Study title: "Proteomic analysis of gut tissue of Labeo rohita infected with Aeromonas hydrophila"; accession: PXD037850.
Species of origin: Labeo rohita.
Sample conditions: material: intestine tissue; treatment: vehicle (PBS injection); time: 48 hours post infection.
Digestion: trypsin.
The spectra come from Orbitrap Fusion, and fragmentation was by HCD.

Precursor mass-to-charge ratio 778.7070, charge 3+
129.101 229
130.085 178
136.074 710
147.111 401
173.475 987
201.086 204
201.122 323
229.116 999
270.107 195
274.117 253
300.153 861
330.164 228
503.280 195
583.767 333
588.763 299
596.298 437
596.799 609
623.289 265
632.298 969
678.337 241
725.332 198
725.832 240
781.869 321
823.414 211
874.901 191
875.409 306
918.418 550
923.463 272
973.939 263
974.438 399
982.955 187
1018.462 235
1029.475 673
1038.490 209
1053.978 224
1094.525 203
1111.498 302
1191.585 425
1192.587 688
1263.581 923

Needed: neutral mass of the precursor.
Evaluating 3 × (m/z − 1.00728) gives 2333.099 Da.

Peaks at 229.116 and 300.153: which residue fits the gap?
Peak-to-peak difference 71.037; matches alanine (A), residue mass 71.037.

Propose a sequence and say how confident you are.
IDAAQSWLADPHGGPEGEENIK (99%)

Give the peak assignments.
129.10 is y1-H2O, 130.09 is y1-NH3, 147.11 is y1, 201.12 is a2, 229.12 is b2, 274.12 is internal-SW, 300.15 is b3, 503.28 is y4, 583.77 is y11++, 623.29 is y12-H2O++, 632.30 is y12++, 725.33 is y14++, 725.83 is y14++ isotope, 781.87 is y15++, 874.90 is y16++, 875.41 is y16++ isotope, 918.42 is y17++, 973.94 is y18-NH3++, 974.44 is y18-NH3++ isotope, 1029.48 is y10, 1263.58 is y12

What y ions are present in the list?
y1, y4, y10, y11, y12, y14, y15, y16 and y17.

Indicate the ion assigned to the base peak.
The peak at m/z 229.116 is assigned to b2, which represents the first 2 residues (ID), charge 1+.

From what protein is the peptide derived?
Vinculin (ROHU_031525, A0A498LMD3), residues 388 to 409 (shared; other genes: 1).